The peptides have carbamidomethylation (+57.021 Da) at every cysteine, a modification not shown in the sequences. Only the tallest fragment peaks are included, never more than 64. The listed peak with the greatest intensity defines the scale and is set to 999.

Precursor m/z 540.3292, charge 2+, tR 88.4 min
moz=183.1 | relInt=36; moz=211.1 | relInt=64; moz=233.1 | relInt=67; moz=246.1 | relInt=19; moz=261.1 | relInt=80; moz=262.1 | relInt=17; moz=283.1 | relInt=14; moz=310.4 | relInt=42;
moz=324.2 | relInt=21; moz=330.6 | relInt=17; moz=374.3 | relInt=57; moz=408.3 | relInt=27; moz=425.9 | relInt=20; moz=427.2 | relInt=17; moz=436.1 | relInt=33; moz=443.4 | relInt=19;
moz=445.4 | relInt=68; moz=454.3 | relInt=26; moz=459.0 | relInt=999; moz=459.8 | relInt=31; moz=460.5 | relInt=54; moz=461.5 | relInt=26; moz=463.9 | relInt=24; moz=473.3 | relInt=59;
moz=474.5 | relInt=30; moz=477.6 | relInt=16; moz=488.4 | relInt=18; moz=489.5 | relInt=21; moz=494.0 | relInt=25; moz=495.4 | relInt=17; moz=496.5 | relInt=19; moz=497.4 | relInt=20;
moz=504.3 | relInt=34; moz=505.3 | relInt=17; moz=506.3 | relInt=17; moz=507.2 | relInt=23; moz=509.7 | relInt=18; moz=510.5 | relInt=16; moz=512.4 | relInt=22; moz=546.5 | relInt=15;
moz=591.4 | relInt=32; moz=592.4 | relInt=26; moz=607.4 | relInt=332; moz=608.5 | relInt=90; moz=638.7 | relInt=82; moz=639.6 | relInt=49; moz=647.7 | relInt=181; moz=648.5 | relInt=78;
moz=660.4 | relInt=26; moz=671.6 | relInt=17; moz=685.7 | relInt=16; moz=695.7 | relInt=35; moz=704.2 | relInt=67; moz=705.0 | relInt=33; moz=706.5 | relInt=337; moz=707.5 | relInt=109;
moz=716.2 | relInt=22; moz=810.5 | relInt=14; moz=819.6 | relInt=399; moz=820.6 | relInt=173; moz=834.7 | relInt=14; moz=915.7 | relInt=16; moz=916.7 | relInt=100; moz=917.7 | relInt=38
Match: YPLVFTVIK (0.60) or YPLVFTIVK (0.30)
Different peptides fit this precursor.
Peak annotations, taking the likeliest candidate:
- 233.1: a2
- 261.1: b2
- 374.3: b3
- 445.4: a4
- 459.0: y8^2
- 460.5: y4
- 473.3: b4
- 607.4: y5
- 608.5: y5 M+1
- 706.5: y6
- 707.5: y6 M+1
- 819.6: y7
- 916.7: y8
- 917.7: y8 M+1

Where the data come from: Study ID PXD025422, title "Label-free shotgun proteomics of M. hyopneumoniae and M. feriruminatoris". Species listed for the study: Mesomycoplasma hyopneumoniae 232 and Mycoplasma feriruminatoris. Experimental condition: strain: 232; material: cells; medium: Hayflick medium without glucose with 0.5% sodium pyruvate; time: 48 h growth. The digestion used trypsin. Fragmentation by CID; spectra measured on LTQ Orbitrap Velos. Fragment m/z values are accurate only to about 0.5.